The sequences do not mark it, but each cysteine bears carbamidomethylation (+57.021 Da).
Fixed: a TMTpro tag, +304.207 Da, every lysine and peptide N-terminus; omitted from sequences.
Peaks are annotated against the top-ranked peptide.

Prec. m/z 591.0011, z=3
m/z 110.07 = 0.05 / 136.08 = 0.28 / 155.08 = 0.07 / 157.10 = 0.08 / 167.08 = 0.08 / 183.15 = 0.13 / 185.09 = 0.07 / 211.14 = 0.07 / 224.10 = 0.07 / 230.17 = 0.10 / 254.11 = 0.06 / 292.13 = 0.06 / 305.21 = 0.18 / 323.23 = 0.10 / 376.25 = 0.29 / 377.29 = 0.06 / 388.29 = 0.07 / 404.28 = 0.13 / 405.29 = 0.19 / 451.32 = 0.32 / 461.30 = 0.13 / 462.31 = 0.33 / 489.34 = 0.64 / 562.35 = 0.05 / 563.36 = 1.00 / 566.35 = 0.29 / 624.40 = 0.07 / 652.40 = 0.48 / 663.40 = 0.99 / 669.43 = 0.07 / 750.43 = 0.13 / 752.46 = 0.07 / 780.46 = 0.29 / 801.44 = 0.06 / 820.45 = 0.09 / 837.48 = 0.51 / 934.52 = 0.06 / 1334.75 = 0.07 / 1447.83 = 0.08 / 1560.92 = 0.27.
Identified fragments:
y_1 +K	451.32
y_2 +D	566.35
y_3 +P	663.40
y_4 +S	750.43
b_1 +A	376.25
b_2 +I	489.34
b_3 +Y	652.40
b_4 +Q	780.46
b_5 +G	837.48
b_5-NH3	820.45
a_3	624.40
a_4	752.46
int(GP)	155.08
int(PS-CO)	157.10
int(PS-H2O)	167.08
int(PS)	185.09
imm. Y	136.08
cleaved tag	305.21
Suggested sequence: AIYQGPSSPDK 99%
PTMs: only the fixed ones | Chemical formula: C67[13C]14H129N15[15N]4O24 | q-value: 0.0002 | Source protein: Catechol O-methyltransferase (Comt, P22734) | Measured neutral mass: 1769.981 Da | Order taken from the database: P6-S7

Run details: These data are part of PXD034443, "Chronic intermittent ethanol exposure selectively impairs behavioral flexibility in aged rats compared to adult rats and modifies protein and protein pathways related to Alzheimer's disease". The sample under study is from Rattus norvegicus. Digestion was done with trypsin. The instrument was Q Exactive HF.